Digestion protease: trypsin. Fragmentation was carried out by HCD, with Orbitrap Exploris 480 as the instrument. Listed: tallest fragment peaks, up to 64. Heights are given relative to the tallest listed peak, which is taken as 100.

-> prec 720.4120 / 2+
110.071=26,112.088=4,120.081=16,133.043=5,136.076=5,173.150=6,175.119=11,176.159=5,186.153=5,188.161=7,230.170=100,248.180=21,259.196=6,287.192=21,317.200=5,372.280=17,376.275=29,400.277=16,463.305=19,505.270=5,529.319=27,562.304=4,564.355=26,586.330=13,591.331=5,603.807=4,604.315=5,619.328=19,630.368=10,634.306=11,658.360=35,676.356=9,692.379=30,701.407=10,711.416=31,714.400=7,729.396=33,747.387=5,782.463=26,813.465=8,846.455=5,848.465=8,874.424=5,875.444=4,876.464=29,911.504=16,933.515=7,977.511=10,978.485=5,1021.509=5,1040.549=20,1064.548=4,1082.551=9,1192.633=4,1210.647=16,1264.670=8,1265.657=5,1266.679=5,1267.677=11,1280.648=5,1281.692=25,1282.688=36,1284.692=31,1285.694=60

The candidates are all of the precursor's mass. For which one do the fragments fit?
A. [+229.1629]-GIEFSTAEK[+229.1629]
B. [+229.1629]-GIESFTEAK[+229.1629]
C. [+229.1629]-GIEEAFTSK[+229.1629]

Option C.

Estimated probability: 99%
Labelled peaks: 120.081 = imm(F), 230.170 = tag ion, 259.196 = a1, 287.192 = b1, 372.280 = a2, 376.275 = y1, 400.277 = b2, 463.305 = y2, 529.319 = b3, 564.355 = y3, 630.368 = a4, 658.360 = b4, 701.407 = a5, 711.416 = y4, 729.396 = b5, 782.463 = y5, 876.464 = b6, 911.504 = y6, 977.511 = b7, 1040.549 = y7, 1064.548 = b8